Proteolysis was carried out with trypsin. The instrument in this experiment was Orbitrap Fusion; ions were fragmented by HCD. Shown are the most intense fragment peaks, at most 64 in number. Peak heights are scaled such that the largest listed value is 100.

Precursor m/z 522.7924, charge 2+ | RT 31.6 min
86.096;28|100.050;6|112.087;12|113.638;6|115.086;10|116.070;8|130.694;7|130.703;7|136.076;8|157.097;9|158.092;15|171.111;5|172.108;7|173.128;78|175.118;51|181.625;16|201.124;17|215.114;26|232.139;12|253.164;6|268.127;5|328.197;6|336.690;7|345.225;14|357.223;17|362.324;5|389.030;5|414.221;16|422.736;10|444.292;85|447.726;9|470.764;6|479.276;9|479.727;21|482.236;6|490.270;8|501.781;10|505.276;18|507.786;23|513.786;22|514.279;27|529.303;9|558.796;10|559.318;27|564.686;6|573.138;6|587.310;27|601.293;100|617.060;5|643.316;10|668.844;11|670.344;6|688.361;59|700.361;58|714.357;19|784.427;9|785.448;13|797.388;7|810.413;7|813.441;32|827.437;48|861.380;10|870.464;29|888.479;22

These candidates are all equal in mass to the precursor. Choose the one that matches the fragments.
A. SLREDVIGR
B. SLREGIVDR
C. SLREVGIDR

A (SLREDVIGR). Totals of matched b and y ions: 14 for A, 8 for B and 8 for C.

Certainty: 0.99
Peak labels:
* 175.118 = y1 +R
* 232.139 = y2 +G
* 345.225 = y3 +I
* 444.292 = y4 +V
* 559.318 = y5 +D
* 688.361 = y6 +E
* 422.736 = y7++ +R
* 479.276 = y8++ +L
* 201.124 = b2 +SL
* 357.223 = b3 +R
* 601.293 = b5 +ED
* 700.361 = b6 +V
* 813.441 = b7 +I
* 870.464 = b8 +G
* 158.092 = y1-NH3
* 215.114 = y2-NH3
* 328.197 = y3-NH3
* 670.344 = y6-H2O
* 827.437 = y7-NH3
* 414.221 = y7-NH3++
* 470.764 = y8-NH3++
* 173.128 = a2
* 785.448 = a7
* 513.786 = p-H2O++
* 514.279 = p-NH3++
* 171.111 = internal IG
* 86.096 = imm. L/I
* 112.087 = imm. R-NH3